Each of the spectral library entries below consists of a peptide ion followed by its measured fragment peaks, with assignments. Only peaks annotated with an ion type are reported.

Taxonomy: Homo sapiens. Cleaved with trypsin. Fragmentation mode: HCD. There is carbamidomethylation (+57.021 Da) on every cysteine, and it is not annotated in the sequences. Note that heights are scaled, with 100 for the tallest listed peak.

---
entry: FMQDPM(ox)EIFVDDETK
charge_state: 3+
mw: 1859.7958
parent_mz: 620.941
x: [101.071, 102.055, 120.081, 129.102, 130.086, 147.113, 248.161, 251.121, 359.193, 374.137, 375.136, 492.230, 522.201, 607.253, 619.249, 706.325, 853.391]
y: [5, 12, 100, 25, 8, 14, 9, 9, 4, 12, 4, 5, 6, 10, 4, 9, 16]
label: ["immonium Q", "immonium E", "immonium F", "y1-H2O", "y1-NH3", "y1", "y2", "a2", "y3-H2O", "internal PM(ox)E", "internal MQD", "y4", "b4", "y5", "b5", "y6", "y7"]
Estimated probability: 0.98

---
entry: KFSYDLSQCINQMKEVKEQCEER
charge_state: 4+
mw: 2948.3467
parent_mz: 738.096
x: [101.071, 120.081, 133.043, 136.076, 175.119, 201.123, 207.113, 216.098, 235.108, 276.171, 304.162, 366.130, 489.719, 539.253, 565.253, 593.232, 641.292, 667.822, 721.292, 732.666, 733.341, 733.841, 734.091, 734.340, 754.377, 770.358, 788.857, 797.368, 823.398, 841.408, 845.881, 846.375, 850.332, 854.392, 892.077, 910.927, 941.094, 969.469, 978.431, 982.447, 990.952, 1046.471, 1054.988, 1077.495, 1098.499, 1129.503, 1212.553]
y: [23, 34, 33, 64, 29, 22, 16, 17, 18, 20, 33, 34, 14, 26, 17, 23, 39, 24, 29, 16, 49, 76, 78, 83, 42, 16, 18, 22, 14, 27, 25, 29, 46, 100, 29, 39, 26, 35, 31, 23, 56, 17, 17, 15, 44, 25, 16]
label: ["immonium Q", "immonium F", "immonium C(cam)", "immonium Y", "y1", "internal LS", "internal FS-CO", "internal SQ", "internal FS", "b2", "y2", "internal SYD", "y7++", "y8++", "b9++", "y4", "b5", "y10++", "y5", "y17+++", "y11++", "parent-NH3++++", "parent-NH3++++ iso1", "b12-NH3++", "b6", "y18+++", "y12-NH3++", "y12++", "b7-H2O", "b7", "y13-NH3++", "y13-NH3++ iso1", "y6", "y13++", "y21+++", "y14++", "y22+++", "b8", "y7", "y15-NH3++", "y15++", "y16-NH3++", "y16++", "y8", "y17++", "b9", "y19++"]
Estimated probability: 0.99

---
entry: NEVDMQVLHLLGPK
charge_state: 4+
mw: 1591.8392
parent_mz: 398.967
x: [110.072, 129.102, 185.165, 213.160, 216.098, 226.082, 244.093, 244.165, 251.150, 301.187, 326.134, 332.711, 343.161, 350.220, 364.234, 389.253, 414.271, 438.787, 441.162, 458.188, 494.304, 502.816, 527.356, 568.337, 589.229, 625.852, 664.414, 777.498]
y: [10, 5, 13, 4, 15, 9, 47, 7, 11, 22, 5, 49, 21, 6, 4, 47, 17, 47, 7, 51, 100, 7, 27, 3, 9, 5, 37, 15]
label: ["immonium H", "y1-H2O", "internal VL-CO", "internal VL", "a2", "b2-H2O", "b2", "y2", "internal LH", "y3", "b3-NH3", "y6++", "b3", "internal VLH", "internal LHL", "y7++", "y4", "y8++", "b4-NH3", "b4", "y9-NH3++", "y9++", "y5", "y10++", "b5", "y11++", "y6", "y7"]
Estimated probability: 0.99

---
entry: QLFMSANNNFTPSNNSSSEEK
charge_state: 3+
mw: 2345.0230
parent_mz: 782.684
x: [120.081, 129.103, 147.113, 185.093, 214.156, 224.140, 229.094, 242.150, 276.157, 371.209, 372.193, 389.219, 492.231, 520.264, 531.225, 539.738, 579.263, 590.264, 648.280, 666.296, 678.331, 774.368, 775.352, 780.336, 888.406, 889.392, 894.386, 981.415, 1002.444, 1003.439, 1020.457, 1060.449, 1061.443, 1078.468, 1179.515, 1326.578]
y: [43, 4, 4, 5, 15, 4, 5, 11, 4, 3, 14, 11, 5, 4, 5, 34, 6, 11, 3, 9, 4, 3, 3, 6, 3, 3, 8, 12, 4, 6, 7, 5, 10, 100, 23, 4]
label: ["immonium F", "y1-H2O", "y1", "internal PS", "a2", "b2-H2O", "internal NN", "b2", "y2", "b3-H2O", "b3-NH3", "b3", "y4", "b4", "y10-NH3++", "y10++", "y5", "y11++", "y6-H2O", "y6", "b6", "b7-H2O", "b7-NH3", "y7", "b8-H2O", "b8-NH3", "y8", "y9", "b9-H2O", "b9-NH3", "b9", "y10-H2O", "y10-NH3", "y10", "y11", "y12"]
Estimated probability: 0.99

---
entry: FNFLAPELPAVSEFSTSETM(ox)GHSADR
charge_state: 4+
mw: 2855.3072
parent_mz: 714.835
x: [102.056, 120.081, 141.102, 169.097, 171.077, 175.119, 185.128, 189.087, 199.109, 215.139, 217.082, 227.103, 234.124, 243.134, 245.093, 261.159, 262.119, 268.165, 298.140, 340.187, 361.184, 375.203, 409.187, 448.216, 508.278, 553.729, 585.273, 593.309, 604.252, 642.294, 647.769, 689.302, 721.302, 725.332, 789.327, 819.404, 826.378, 829.340, 890.376, 932.491, 955.416, 1042.453, 1106.452, 1143.505, 1207.504, 1230.533, 1294.531, 1377.602]
y: [14, 100, 36, 86, 11, 39, 11, 22, 20, 26, 32, 55, 13, 17, 12, 15, 71, 28, 22, 31, 11, 21, 40, 36, 14, 11, 17, 23, 15, 48, 18, 12, 16, 20, 11, 13, 24, 15, 19, 15, 17, 22, 19, 16, 13, 20, 16, 11]
label: ["immonium E", "immonium F", "internal AP-CO", "internal AP", "internal ST-H2O", "y1", "internal LA", "internal ST", "internal PE-CO", "internal EL-CO", "internal SE", "internal PE", "a2", "internal EL", "b2-NH3", "internal FL", "b2", "internal PAV", "internal APE", "internal PEL", "y3", "internal NFL", "b3", "y4", "internal PELPA", "y10++", "y5", "b5", "y11++", "y6", "y12++", "y13-CH4SO++", "y13++", "y7-CH4SO", "y7", "b7", "y8-CH4SO", "y15++", "y8", "b8", "y9-CH4SO", "y10-CH4SO", "y10", "y11-CH4SO", "y11", "y12-CH4SO", "y12", "y13-CH4SO"]
Estimated probability: 0.99